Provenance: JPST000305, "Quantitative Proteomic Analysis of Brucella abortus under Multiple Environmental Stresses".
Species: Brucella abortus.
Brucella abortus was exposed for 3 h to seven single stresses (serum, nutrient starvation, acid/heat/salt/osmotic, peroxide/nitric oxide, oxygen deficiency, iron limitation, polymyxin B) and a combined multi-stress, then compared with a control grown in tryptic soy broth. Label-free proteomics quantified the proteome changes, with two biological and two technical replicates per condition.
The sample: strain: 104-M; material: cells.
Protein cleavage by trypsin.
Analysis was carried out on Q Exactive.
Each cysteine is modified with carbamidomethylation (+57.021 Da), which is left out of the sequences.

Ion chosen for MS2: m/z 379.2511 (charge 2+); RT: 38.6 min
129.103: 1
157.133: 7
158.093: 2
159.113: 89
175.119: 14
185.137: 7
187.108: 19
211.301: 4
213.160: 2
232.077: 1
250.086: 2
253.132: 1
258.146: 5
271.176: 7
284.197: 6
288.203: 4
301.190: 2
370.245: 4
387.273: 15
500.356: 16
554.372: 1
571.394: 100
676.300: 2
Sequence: SVAIVLR (secure, 99%)
Chemical formula: C34H64N10O9
Mass error: +2.5 ppm
Matched intensity: 91%
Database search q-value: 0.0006
Protein match: OmpA family protein (BruAb1_1209, Q57CT7)
Position in protein: 131-137
Organism: Brucella abortus
Peak annotations: 158.09 y1-NH3; 159.11 a2; 175.12 y1; 187.11 b2; 213.16 int(IV); 258.15 b3; 271.18 y2-NH3; 284.20 int(VAI); 288.20 y2; 370.25 prec-H2O(2+); 387.27 y3; 500.36 y4; 554.37 y5-NH3; 571.39 y5